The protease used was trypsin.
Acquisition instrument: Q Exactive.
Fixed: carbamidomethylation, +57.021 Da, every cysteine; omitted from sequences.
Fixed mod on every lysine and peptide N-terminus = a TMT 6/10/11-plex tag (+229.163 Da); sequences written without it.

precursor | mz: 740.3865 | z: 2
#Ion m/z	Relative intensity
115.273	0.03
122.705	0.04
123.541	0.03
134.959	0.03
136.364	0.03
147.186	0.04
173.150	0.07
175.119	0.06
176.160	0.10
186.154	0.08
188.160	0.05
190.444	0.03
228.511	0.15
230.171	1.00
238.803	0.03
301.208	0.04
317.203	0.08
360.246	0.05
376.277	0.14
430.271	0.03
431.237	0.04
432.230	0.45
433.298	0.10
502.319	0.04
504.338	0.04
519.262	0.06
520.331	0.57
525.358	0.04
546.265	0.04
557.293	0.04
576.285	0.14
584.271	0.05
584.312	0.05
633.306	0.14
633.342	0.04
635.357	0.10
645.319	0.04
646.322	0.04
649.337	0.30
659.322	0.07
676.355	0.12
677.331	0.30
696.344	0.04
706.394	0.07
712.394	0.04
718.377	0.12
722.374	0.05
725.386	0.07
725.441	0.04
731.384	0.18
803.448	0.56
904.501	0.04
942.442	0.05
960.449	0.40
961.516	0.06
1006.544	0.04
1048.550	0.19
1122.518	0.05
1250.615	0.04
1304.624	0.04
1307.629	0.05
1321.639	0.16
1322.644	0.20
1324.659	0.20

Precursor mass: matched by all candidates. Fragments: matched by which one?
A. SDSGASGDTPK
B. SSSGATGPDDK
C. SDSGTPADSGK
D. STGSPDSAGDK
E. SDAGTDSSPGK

Result: C, SDSGTPADSGK.

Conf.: near certain, 99%
Peak labels:
y1 +K 376.277
y2 +G 433.298
y3 +S 520.331
y4 +D 635.357
y5 +A 706.394
y6 +P 803.448
y7 +T 904.501
y8 +G 961.516
y9 +S 1048.550
b1 +S 317.203
b2 +D 432.230
b3 +S 519.262
b4 +G 576.285
b5 +T 677.331
b8 +PAD 960.449
y3-H2O 502.319
b5-H2O 659.322
b8-H2O 942.442
a5 649.337
precursor-H2O^2 731.384
tag ion 230.171